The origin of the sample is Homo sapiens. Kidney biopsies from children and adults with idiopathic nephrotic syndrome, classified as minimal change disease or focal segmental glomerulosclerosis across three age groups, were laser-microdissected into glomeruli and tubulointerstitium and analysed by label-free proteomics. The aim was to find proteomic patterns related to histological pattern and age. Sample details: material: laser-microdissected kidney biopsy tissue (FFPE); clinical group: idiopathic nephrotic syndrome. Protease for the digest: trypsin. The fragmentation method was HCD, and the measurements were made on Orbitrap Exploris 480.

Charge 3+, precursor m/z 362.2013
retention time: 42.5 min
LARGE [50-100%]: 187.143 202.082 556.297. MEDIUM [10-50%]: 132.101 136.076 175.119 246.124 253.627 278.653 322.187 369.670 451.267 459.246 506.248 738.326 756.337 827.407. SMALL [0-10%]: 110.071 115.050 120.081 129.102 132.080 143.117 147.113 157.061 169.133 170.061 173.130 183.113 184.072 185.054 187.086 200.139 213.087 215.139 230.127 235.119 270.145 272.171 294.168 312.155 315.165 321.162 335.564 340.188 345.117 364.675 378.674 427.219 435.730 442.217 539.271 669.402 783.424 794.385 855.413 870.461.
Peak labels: 110.071 immonium H, 120.081 immonium F, 175.119 y(1), 184.072 internal-SN-H2O, 187.143 a(2), 202.082 internal-SN, 215.139 b(2), 230.127 y(3)²⁺, 235.119 internal-PH, 278.653 y(4)²⁺, 315.165 internal-LSN, 322.187 y(2), 427.219 y(7)-NH3²⁺, 435.730 y(7)²⁺, 442.217 y(3)-NH3, 459.246 y(3), 539.271 y(4)-NH3, 556.297 y(4), 783.424 y(6), 870.461 y(7)
Potential peptides:
1. TLSNLPHFR (secure, 99%)
Monoisotopic mass: 1083.5825 Da; Share of listed intensity explained: 53%; Backbone bonds with an ion: 6 of 8; Protein: 2-oxoadipate dehydrogenase complex component E1 (DHTKD1, Q96HY7); Position in protein: 347-355; Precursor neutral mass: 1083.582 Da; Peptide ends: one end was not made by the enzyme; Residues whose order the peaks leave open: T1-L2, N4-L5